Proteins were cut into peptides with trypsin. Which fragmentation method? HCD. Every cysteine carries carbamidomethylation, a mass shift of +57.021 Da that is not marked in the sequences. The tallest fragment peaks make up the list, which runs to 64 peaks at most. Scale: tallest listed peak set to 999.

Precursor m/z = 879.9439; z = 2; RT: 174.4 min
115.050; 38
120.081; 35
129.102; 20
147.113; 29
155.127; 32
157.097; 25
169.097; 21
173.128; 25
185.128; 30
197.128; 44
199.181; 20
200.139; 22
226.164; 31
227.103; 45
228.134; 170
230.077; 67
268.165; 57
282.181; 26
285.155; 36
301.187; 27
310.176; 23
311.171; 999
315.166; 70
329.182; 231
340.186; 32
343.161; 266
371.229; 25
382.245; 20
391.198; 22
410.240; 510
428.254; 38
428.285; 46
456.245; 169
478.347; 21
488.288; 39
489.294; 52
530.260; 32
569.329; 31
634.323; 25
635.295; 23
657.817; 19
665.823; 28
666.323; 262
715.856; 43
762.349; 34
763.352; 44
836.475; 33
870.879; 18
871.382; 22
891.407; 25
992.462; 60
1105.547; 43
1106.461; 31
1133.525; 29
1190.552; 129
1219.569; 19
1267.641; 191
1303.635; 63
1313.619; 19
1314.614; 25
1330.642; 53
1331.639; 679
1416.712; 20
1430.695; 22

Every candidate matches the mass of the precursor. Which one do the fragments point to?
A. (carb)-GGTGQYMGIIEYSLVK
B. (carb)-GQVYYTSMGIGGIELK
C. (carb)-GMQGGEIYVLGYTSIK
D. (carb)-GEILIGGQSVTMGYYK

It is D, (carb)-GEILIGGQSVTMGYYK. Matching b and y ions: 1 for A, 1 for B, 1 for C and 12 for D.

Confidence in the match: almost certain
Ions assigned: y1-H2O at 129.102, y1 at 147.113, b2 at 230.077, y2 at 310.176, a3 at 315.166, b3 at 343.161, b4 at 456.245, y4 at 530.260, b5 at 569.329, y6 at 762.349, y10 at 1133.525, y11 at 1190.552, y12 at 1303.635, y13 at 1416.712